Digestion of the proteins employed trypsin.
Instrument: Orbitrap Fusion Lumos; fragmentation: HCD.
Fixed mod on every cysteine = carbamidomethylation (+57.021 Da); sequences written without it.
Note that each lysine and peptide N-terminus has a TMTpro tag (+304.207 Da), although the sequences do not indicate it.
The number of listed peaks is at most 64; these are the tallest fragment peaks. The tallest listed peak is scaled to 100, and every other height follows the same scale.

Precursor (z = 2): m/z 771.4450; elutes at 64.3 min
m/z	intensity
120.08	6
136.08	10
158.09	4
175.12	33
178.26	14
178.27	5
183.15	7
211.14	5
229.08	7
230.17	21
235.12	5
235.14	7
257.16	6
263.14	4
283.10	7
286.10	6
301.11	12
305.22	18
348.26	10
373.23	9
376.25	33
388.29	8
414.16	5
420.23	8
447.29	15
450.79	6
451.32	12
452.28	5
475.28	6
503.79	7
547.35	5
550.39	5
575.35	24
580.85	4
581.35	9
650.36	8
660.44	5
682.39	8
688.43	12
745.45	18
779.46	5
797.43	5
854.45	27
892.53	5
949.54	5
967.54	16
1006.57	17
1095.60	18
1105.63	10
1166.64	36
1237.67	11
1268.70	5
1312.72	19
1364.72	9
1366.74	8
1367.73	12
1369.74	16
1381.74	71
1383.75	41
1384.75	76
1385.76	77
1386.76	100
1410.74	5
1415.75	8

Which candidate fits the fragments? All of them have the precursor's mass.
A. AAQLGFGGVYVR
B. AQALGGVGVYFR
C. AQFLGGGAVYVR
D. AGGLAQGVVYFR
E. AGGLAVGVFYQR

Best fit: A

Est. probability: 99%
Fragment ions: 120.08 imm(F); 136.08 imm(Y); 158.09 y1-NH3; 175.12 y1; 257.16 y2-NH3; 305.22 cleaved tag; 348.26 a1; 376.25 b1; 420.23 y3-NH3; 447.29 b2; 547.35 a3; 575.35 b3; 650.36 y6; 660.44 a4; 688.43 b4; 745.45 b5; 797.43 y7; 854.45 y8; 892.53 b6; 949.54 b7; 967.54 y9; 1006.57 b8; 1095.60 y10; 1105.63 b9; 1166.64 y11; 1268.70 b10